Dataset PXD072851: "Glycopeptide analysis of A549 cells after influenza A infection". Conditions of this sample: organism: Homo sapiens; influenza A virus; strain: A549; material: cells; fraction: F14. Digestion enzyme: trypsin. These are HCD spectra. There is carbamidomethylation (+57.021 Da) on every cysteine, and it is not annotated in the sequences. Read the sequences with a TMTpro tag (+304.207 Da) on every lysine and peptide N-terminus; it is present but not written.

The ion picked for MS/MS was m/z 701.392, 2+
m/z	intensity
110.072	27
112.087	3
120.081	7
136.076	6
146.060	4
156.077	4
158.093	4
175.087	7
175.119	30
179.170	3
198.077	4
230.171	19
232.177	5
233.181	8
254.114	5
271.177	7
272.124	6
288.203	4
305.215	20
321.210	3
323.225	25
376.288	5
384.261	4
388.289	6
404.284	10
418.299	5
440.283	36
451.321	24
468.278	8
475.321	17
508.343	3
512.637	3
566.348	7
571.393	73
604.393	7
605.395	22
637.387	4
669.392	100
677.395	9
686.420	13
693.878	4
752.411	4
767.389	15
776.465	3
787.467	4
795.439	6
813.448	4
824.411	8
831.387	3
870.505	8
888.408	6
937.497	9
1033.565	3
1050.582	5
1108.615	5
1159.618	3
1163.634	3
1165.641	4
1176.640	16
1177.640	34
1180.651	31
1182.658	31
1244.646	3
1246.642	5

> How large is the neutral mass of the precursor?
In daltons, 1400.769, from (m/z − 1.00728) × 2.

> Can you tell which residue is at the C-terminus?
Arginine [R].

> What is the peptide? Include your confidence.
YM(ox)TDGILLR (very strong, 99%)

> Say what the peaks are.
175.119,y(1)
288.203,y(2)
571.393,y(5)
686.420,y(6)
787.467,y(7)
468.278,b(1)
831.387,b(4)
888.408,b(5)
158.093,y(1)-NH3
271.177,y(2)-NH3
384.261,y(3)-NH3
669.392,y(6)-NH3
870.505,y(8)-CH4SO
767.389,b(4)-CH4SO
824.411,b(5)-CH4SO
937.497,b(6)-CH4SO
1050.582,b(7)-CH4SO
440.283,a(1)
112.087,immonium R-NH3
136.076,immonium Y
305.215,cleaved tag

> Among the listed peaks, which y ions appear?
y1, y2, y5, y6 and y7.

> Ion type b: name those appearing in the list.
b1, b4 and b5.

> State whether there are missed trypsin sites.
No missed sites.

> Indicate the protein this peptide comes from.
Pre-mRNA-splicing factor ATP-dependent RNA helicase PRP16 (DHX38, Q92620, Homo sapiens), residues 627 to 635.